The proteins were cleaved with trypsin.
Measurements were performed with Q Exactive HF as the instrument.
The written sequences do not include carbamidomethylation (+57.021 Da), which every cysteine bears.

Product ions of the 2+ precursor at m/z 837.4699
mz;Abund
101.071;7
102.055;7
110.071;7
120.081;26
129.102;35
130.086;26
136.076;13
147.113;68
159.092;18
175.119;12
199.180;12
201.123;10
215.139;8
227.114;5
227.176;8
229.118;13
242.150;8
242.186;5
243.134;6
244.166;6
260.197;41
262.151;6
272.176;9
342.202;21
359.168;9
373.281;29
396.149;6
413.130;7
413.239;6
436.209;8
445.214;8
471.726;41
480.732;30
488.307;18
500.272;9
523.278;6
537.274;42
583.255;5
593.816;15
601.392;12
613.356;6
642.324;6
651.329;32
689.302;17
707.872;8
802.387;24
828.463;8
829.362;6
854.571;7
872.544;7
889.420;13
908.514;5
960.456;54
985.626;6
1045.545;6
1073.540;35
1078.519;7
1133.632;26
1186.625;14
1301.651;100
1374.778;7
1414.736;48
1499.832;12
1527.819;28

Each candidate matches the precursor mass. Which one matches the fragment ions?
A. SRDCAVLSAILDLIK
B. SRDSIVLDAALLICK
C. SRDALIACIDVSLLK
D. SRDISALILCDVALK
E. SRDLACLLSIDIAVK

Select A (SRDCAVLSAILDLIK). Matched b and y ion counts: 23 for A, 3 for B, 9 for C, 6 for D and 3 for E.

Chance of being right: 99%
Fragment matches: b12+ = 1301.651, y1+ = 147.113, b9+ = 960.456, b13+ = 1414.736, b10++ = 537.274, y2+ = 260.197, b9-H2O++ = 471.726, y1-H2O+ = 129.102, b10+ = 1073.540, b12++ = 651.329, b9++ = 480.732, y3+ = 373.281, b14+ = 1527.819, y1-NH3+ = 130.086, b7+ = 802.387, int. ILD = 342.202, y4+ = 488.307, b6+ = 689.302, b11++ = 593.816, b11+ = 1186.625, b8+ = 889.420, int. LD = 229.118, y5+ = 601.392, a14+ = 1499.832, int. IL-CO = 199.180, int. LS = 201.123, b3+ = 359.168, int. IL = 227.176, b8++ = 445.214, b13++ = 707.872, precursor-H2O++ = 828.463, b8-H2O++ = 436.209, y8+ = 872.544, a10+ = 1045.545, int. AILD = 413.239, y9+ = 985.626, b12-H2O++ = 642.324, b2-NH3+ = 227.114, y2-H2O+ = 242.186